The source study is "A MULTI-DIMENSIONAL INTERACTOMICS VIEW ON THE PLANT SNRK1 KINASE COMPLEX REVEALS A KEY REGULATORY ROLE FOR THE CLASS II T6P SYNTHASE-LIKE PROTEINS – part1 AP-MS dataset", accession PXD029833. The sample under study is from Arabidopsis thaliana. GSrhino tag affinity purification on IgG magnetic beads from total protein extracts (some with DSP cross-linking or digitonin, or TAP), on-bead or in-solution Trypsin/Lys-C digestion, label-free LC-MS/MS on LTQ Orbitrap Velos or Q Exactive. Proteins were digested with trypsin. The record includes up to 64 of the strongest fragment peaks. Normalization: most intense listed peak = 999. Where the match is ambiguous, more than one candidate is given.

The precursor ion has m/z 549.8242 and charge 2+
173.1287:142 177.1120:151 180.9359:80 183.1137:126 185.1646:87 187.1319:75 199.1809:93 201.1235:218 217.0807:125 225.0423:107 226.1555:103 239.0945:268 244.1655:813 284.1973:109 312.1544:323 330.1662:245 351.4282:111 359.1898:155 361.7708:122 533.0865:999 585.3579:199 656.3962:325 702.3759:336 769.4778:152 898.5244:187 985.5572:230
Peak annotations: a_2 at 173.1287, b_2-H2O at 183.1137, b_2 at 201.1235, internal SE at 217.0807, y_2-H2O at 226.1555, y_2 at 244.1655, b_3-H2O at 312.1544, b_3 at 330.1662, y_3 at 359.1898, y_5 at 585.3579, y_6 at 656.3962, y_7 at 769.4778, y_8 at 898.5244, y_9 at 985.5572
Putative peptide: LSELALIDPK, probability 0.99
PTMs: none; Chemical formula: C50H87N11O16; Calculated monoisotopic mass: 1097.6332 Da; Intensity explained: 57%; Bond coverage: 7 of 9; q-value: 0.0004; Neutral mass: 1097.634 Da